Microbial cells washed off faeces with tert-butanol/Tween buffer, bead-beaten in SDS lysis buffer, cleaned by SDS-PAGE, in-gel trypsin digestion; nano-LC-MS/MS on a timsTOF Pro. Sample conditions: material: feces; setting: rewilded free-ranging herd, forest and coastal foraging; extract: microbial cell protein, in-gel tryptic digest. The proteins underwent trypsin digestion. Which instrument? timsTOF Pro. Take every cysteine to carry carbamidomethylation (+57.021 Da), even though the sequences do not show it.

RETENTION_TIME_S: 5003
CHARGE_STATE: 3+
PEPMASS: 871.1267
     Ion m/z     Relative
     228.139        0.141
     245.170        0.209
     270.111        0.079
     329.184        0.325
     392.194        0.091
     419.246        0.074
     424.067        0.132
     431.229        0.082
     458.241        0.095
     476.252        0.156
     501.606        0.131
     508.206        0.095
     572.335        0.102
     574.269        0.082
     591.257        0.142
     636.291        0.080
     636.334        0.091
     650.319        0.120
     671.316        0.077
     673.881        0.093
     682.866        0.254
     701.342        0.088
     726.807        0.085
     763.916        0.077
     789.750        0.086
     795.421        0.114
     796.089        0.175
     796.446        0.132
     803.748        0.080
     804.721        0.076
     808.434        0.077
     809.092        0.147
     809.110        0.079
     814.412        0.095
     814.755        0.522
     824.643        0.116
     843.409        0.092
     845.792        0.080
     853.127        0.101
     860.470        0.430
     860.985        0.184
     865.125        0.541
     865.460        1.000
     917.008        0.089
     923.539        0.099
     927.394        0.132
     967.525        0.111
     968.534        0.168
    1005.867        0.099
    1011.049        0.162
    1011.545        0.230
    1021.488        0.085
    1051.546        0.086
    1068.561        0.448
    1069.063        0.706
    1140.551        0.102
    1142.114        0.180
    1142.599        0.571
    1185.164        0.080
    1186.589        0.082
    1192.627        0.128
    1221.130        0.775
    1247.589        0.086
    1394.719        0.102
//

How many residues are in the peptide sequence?
The peptide is 23 residues long.

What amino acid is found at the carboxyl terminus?
Arginine, symbol R.

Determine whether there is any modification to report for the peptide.
Nope.

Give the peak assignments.
682.866 [y11^2], 860.470 [y14^2], 917.008 [y15^2], 967.525 [y16^2], 1011.049 [y17^2], 1068.561 [y18^2], 1142.114 [y19^2], 1192.627 [y20^2], 795.421 [y20^3], 1221.130 [y21^2], 228.139 [b3], 329.184 [b4], 476.252 [b5], 1021.488 [b10], 1394.719 [b13], 458.241 [b5-18], 865.125 [precursor-18^3], 865.460 [precursor-17^3], 1011.545 [y17^2 iso1], 1069.063 [y18^2 iso1]

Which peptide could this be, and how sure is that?
GLGTFDSTIEIIFQNLKTELESR
ID confidence: firm
Runners-up: nothing close